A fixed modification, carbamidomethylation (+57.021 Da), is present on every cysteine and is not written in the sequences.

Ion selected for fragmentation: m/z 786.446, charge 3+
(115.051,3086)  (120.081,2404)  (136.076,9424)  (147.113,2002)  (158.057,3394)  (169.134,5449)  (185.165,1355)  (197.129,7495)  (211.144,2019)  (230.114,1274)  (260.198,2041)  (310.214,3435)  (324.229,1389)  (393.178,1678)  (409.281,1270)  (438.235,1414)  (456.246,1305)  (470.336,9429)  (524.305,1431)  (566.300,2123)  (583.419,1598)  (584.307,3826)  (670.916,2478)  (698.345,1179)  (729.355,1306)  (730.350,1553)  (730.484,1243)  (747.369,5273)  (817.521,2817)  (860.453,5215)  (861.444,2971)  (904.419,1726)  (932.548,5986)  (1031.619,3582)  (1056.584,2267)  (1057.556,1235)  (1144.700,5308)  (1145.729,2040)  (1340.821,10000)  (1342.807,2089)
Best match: [Carbamyl]-NPSGLTQYIPVLVDSFLPLLK
Est. probability: 99%
Chemical formula: C111H177N25O31
Calculated monoisotopic mass: 2356.3042 Da
Bond coverage: 12 of 20
Ion assignments:
1340.82 y12
470.34 y4
136.08 imm(Y)
197.13 internal PV
932.55 y8
169.13 internal PV-CO
1144.70 y10
584.31 internal PSGLTQ
1031.62 y9
310.21 internal IPV
158.06 b1
817.52 y7
670.92 y12(2+)
120.08 imm(F)
260.20 y2
211.14 internal IP
147.11 y1
904.42 b8
393.18 internal TQY
583.42 y5
324.23 internal LPL
456.25 internal PSGLT
230.11 internal TQ
409.28 internal PVLV
730.48 y6

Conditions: The sample under study is from Homo sapiens. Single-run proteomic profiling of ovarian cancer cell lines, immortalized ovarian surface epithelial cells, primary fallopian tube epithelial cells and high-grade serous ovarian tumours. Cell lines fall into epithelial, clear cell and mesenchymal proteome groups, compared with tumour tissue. The sample: material: cell line; strain: IGROV1. Proteins were proteolysed with trypsin. Fragmentation = HCD.